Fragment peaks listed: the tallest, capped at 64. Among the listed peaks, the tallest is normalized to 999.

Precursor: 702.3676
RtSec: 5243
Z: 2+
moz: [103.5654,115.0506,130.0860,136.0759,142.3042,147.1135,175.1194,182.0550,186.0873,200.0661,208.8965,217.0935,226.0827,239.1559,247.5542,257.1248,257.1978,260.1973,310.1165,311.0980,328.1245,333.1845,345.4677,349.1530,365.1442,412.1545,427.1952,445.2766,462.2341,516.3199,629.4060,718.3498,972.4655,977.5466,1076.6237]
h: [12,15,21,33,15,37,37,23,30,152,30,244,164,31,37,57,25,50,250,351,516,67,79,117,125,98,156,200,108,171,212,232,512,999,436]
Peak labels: {"130.0860": "y(1)-NH3", "147.1135": "y(1)", "182.0550": "b(2)-H2O", "186.0873": "AN internal", "200.0661": "b(2)", "257.1248": "ANA internal", "260.1973": "y(2)", "310.1165": "b(3)-H2O", "311.0980": "b(3)-NH3", "328.1245": "b(3)", "349.1530": "SNF internal", "427.1952": "b(4)", "445.2766": "y(4)", "462.2341": "SNFL internal", "516.3199": "y(5)", "629.4060": "y(6)", "977.5466": "y(9)", "1076.6237": "y(10)"}
Hits:
1. (+27.99)-GNQVSNFLANAIK (prob. 80%)

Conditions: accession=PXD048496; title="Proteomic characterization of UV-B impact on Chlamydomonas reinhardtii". Sample: Chlamydomonas reinhardtii. Recorded for this sample: material: cells, membrane-enriched pellet; treatment: UV-B; time: 16 h; medium: High Salt Medium. Proteins were digested with trypsin. Measurements were performed with Q Exactive HF as the instrument.